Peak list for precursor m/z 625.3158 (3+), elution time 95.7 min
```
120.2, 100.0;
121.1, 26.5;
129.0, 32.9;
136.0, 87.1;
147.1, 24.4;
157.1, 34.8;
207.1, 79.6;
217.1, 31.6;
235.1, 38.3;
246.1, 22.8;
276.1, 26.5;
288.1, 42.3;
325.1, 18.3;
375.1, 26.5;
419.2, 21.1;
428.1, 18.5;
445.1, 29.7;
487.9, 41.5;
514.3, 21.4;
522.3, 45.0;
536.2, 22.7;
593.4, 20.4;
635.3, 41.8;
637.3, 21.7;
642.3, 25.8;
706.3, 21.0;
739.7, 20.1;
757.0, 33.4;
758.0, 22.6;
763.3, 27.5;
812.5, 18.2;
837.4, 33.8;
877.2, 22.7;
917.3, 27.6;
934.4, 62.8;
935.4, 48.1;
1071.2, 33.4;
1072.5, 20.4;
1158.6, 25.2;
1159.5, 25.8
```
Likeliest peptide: AYSEALSAFGNGALFVEK (99%)
Modifications: none
Elemental formula: C86H128N20O27
Mass error: -0.1 ppm
Share of listed intensity explained: 55%
Bond coverage: 9 of 17
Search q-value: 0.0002
Peak identities: 120.2 (imm F), 129.0 (y1-H2O), 136.0 (imm Y), 147.1 (y1), 207.1 (a2), 217.1 (b2-H2O), 235.1 (b2), 276.1 (y2), 375.1 (y3), 522.3 (y4), 635.3 (y5 or b6), 706.3 (y6), 763.3 (y7), 877.2 (y8), 917.3 (y9-NH3), 934.4 (y9), 935.4 (y9 M+1)

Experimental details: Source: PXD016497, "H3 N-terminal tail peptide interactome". The sample was taken from Xenopus laevis. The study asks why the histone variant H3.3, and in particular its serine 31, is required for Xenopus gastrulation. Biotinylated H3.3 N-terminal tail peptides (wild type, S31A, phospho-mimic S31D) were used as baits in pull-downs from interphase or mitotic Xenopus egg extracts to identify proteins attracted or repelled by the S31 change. Experimental condition: material: egg extract; extract: biotinylated H3.3 N-terminal tail peptide pull-down, streptavidin beads. Cleaved with trypsin. The instrument in this experiment was Orbitrap Fusion; ions were fragmented by HCD. The fragment scans are low resolution (about ±0.5 m/z).